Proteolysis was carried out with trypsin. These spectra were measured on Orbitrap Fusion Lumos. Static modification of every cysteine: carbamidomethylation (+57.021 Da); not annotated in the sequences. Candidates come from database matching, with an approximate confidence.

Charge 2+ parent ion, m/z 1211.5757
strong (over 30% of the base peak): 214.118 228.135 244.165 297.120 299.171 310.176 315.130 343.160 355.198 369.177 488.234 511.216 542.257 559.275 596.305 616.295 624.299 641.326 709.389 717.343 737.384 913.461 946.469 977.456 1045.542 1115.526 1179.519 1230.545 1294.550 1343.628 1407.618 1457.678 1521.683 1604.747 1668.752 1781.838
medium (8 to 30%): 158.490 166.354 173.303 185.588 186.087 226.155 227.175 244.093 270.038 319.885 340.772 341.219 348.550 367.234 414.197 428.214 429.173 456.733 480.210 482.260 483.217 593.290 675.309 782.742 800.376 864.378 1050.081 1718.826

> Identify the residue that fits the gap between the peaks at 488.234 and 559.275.
The observed gap, 71.041, agrees with the residue mass of alanine (A), 71.037.

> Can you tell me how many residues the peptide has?
It contains 22 residues.

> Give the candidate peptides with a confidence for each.
VNEANLIFNIDSDLM(ox)TGADEPK
Confidence in the match: high

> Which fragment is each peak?
186.087 (AN internal), 214.118 (b(2)), 226.155 (y(2)-H2O), 227.175 (LI internal), 228.135 (NL internal), 244.093 (NE internal), 244.165 (y(2)), 297.120 (NEA-H2O internal), 299.171 (ANL internal), 315.130 (NEA internal), 341.219 (NLI internal), 343.160 (b(3)), 355.198 (y(3)-H2O), 414.197 (b(4)), 428.214 (EANL internal), 429.173 (NEAN internal), 488.234 (y(4)), 511.216 (b(5)-NH3), 559.275 (y(5)), 616.295 (y(6)), 624.299 (b(6)-NH3), 641.326 (b(6)), 717.343 (y(7)), 737.384 (b(7)-NH3), 800.376 (y(8)-CH4SO), 864.378 (y(8)), 913.461 (y(9)-CH4SO), 977.456 (y(9)), 1115.526 (y(11)-CH4SO), 1179.519 (y(11)), 1230.545 (y(12)-CH4SO), 1294.550 (y(12)), 1343.628 (y(13)-CH4SO), 1407.618 (y(13)), 1457.678 (y(14)-CH4SO), 1521.683 (y(14)), 1604.747 (y(15)-CH4SO), 1668.752 (y(15)), 1781.838 (y(16))

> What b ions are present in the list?
b2, b3, b4 and b6.